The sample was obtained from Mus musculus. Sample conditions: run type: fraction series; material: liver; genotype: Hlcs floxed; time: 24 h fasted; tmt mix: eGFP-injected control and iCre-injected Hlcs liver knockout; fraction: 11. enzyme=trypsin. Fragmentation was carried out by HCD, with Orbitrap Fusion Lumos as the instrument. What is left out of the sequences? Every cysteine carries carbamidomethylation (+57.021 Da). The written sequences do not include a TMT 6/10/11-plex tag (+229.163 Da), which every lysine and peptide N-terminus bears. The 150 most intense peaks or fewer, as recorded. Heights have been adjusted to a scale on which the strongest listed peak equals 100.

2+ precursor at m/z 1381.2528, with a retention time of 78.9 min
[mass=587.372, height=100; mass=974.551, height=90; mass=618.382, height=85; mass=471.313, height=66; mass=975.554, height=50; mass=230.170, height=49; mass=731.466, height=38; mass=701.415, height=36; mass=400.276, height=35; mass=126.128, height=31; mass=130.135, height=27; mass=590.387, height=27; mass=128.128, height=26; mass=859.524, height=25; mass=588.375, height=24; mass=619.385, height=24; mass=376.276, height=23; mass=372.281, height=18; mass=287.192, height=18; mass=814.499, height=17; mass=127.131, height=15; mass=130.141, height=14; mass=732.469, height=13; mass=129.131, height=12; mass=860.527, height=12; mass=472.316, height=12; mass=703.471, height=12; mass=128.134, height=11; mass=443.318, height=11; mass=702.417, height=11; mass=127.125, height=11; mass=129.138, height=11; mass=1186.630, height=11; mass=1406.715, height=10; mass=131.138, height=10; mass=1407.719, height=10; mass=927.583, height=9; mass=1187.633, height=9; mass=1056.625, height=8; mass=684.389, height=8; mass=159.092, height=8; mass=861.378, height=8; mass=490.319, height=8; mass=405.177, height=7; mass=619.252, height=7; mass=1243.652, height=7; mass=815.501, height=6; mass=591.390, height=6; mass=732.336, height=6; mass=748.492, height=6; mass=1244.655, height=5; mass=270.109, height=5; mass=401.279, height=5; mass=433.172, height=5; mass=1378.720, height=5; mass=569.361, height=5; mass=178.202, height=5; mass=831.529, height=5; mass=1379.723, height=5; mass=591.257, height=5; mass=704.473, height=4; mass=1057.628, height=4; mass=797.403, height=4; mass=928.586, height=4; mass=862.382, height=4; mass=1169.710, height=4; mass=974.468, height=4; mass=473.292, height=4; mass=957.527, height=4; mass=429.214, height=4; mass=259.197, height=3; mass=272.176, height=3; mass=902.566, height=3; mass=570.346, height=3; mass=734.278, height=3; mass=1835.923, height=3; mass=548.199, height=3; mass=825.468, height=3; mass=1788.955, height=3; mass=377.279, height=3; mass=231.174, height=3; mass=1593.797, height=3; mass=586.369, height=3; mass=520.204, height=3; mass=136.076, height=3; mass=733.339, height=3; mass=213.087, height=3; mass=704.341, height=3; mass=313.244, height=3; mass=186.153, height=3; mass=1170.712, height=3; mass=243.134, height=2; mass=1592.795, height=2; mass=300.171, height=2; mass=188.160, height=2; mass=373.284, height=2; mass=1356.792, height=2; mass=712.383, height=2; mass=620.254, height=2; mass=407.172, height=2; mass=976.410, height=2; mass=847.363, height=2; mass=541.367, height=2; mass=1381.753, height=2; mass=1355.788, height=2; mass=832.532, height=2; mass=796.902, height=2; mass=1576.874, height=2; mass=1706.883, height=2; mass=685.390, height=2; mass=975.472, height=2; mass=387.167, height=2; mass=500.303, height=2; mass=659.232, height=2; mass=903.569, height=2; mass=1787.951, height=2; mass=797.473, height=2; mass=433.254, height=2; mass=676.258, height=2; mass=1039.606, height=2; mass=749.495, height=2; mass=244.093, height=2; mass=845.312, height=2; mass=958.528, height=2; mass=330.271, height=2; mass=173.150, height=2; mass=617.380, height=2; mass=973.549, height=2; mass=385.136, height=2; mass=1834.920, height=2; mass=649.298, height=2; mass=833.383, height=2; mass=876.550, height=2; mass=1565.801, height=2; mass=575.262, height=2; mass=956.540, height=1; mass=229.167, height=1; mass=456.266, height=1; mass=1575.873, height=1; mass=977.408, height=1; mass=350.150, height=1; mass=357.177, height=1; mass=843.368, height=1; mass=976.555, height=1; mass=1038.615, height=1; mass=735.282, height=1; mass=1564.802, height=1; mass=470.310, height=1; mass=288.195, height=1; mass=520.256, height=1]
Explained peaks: 376.276: y1 +K | 490.319: y2 +N | 587.372: y3 +P | 701.415: y4 +N | 814.499: y5 +L | 927.583: y6 +I | 1056.625: y7 +E | 1169.710: y8 +I | 1355.788: y9 +W | 1575.873: y11 +GY | 1787.951: y13 +PD | 287.192: b1 +G | 400.276: b2 +L | 471.313: b3 +A | 618.382: b4 +F | 731.466: b5 +I | 859.524: b6 +Q | 974.551: b7 +D | 1186.630: b9 +PD | 1243.652: b10 +G | 1406.715: b11 +Y | 1592.795: b12 +W | 1834.920: b14 +IE | 473.292: y2-NH3 | 569.361: y3-H2O | 570.346: y3-NH3 | 684.389: y4-NH3 | 797.473: y5-NH3 | 1038.615: y7-H2O | 1039.606: y7-NH3 | 956.540: b7-H2O | 957.527: b7-NH3 | 259.197: a1 | 372.281: a2 | 443.318: a3 | 590.387: a4 | 703.471: a5 | 831.529: a6 | 1378.720: a11 | 1564.802: a12 | 213.087: internal DP | 243.134: internal IE | 244.093: internal QD | 270.109: internal PDG | 272.176: internal WI-CO | 300.171: internal WI | 350.150: internal YW | 357.177: internal IQD | 385.136: internal DPDG | 407.172: internal GYW | 429.214: internal WIE | 433.172: internal PDGY | 520.256: internal GYWI | 619.252: internal PDGYW | 732.336: internal PDGYWI | 136.076: imm. Y | 159.092: imm. W | 230.170: cleaved tag | 126.128: tag reporter | 127.125: tag reporter | 127.131: tag reporter | 128.128: tag reporter | 128.134: tag reporter | 129.131: tag reporter | 129.138: tag reporter | 130.135: tag reporter | 130.141: tag reporter | 131.138: tag reporter | 231.174: cleaved tag isotope | 288.195: b1 isotope | 373.284: a2 isotope | 377.279: y1 isotope | 401.279: b2 isotope | 472.316: b3 isotope | 588.375: y3 isotope | 591.390: a4 isotope | 619.385: b4 isotope | 620.254: internal PDGYW isotope | 685.390: y4-NH3 isotope | 702.417: y4 isotope | 704.473: a5 isotope | 732.469: b5 isotope | 733.339: internal PDGYWI isotope | 815.501: y5 isotope | 832.532: a6 isotope | 860.527: b6 isotope | 928.586: y6 isotope | 958.528: b7-NH3 isotope | 975.554: b7 isotope | 976.555: b7 2nd isotope | 1057.628: y7 isotope | 1170.712: y8 isotope | 1187.633: b9 isotope | 1244.655: b10 isotope | 1356.792: y9 isotope | 1379.723: a11 isotope | 1407.719: b11 isotope | 1565.801: a12 isotope | 1576.874: y11 isotope | 1593.797: b12 isotope | 1788.955: y13 isotope | 1835.923: b14 isotope
Best hit: GLAFIQDPDGYWIEILNPNK (confident)
Calculated monoisotopic mass: 2760.4892 Da; Explained intensity: 91%; Bonds covered: 18 of 19; Protein's organism: Mus musculus